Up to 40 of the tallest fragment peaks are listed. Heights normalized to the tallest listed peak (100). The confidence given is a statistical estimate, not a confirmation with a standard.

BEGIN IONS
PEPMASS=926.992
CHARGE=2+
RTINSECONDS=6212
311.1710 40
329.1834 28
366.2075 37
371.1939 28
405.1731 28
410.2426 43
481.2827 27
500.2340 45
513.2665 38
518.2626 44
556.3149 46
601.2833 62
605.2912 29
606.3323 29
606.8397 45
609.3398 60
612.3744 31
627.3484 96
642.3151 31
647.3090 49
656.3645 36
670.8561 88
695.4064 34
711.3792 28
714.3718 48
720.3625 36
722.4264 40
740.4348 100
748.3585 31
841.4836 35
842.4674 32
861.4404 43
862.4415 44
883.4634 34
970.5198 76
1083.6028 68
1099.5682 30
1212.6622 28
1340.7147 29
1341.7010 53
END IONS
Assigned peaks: 740.4348 = b(7) | 627.3484 = b(6) | 970.5198 = b(9) | 1083.6028 = b(10) | 609.3398 = b(6)-H2O | 556.3149 = b(5) | 500.2340 = internal-EIQE | 518.2626 = internal-IQEF | 410.2426 = b(4)-H2O | 722.4264 = b(7)-H2O | 311.1710 = b(3)-H2O | 513.2665 = y(4) | 366.2075 = y(3) | 841.4836 = b(8) | 883.4634 = y(7) | 642.3151 = y(5) | 1340.7147 = b(12) | 371.1939 = internal-EIQ | 329.1834 = b(3)
Assignment: LQSVQALTEIQEFISF
P(correct): 99%
Mods: none
Monoisotopic mass: 1851.9618 Da
Explained intensity: 52%
Bond coverage: 10 of 15
Measured neutral mass: 1851.969 Da

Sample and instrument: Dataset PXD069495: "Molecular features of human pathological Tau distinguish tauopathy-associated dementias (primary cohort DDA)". Source species: Homo sapiens. Recorded for this sample: material: cerebral cortex; clinical group: chronic traumatic encephalopathy; extract: sarkosyl-insoluble fraction. Digested with trypsin. The instrument used was timsTOF Pro.